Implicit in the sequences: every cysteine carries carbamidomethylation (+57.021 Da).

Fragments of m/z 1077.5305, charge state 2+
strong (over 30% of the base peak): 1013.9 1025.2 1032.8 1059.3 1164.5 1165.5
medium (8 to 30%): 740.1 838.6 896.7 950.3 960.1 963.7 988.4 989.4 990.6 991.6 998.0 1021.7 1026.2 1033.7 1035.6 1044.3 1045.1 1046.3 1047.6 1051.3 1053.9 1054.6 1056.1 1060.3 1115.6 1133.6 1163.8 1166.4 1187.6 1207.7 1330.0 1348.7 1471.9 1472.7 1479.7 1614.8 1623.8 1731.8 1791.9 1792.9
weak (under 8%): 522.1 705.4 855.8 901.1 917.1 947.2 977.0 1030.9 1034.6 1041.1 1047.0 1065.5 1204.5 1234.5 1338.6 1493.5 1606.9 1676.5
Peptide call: GAPHPASVVMADAWNKPYSR
Assignment confidence: probable
Modified residues: none
Chemical formula: C96H144N28O27S
Calculated mass: 2153.0476 Da
Mass error: -0.6 ppm
Share of listed intensity explained: 21%
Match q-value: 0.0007
Organism: Ceratopteris richardii
Order taken from the database: G1-A2, P3-H4, P5-A6, S7-V9, A11-D12, W14-K16, P17-R20
Matched peaks: 1013.9 is y18²⁺, 1791.9 is y16, 1021.7 is y8, 1133.6 is b12, 1207.7 is y10, 896.7 is y16²⁺, 1614.8 is b16-H2O, 1115.6 is b12-H2O, 950.3 is y7, 1792.9 is y16 13C, 1623.8 is y14, 522.1 is y4, 1338.6 is y11, 1204.5 is b13, 1606.9 is y14-NH3

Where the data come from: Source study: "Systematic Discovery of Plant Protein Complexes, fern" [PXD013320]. The sample comes from Ceratopteris richardii. The sample: run type: fraction series; material: frond extract; extract: native extract, size exclusion chromatography. Cleaved with trypsin. The instrument was Orbitrap Fusion. Fragment masses are of low resolution, good to about 0.5 m/z.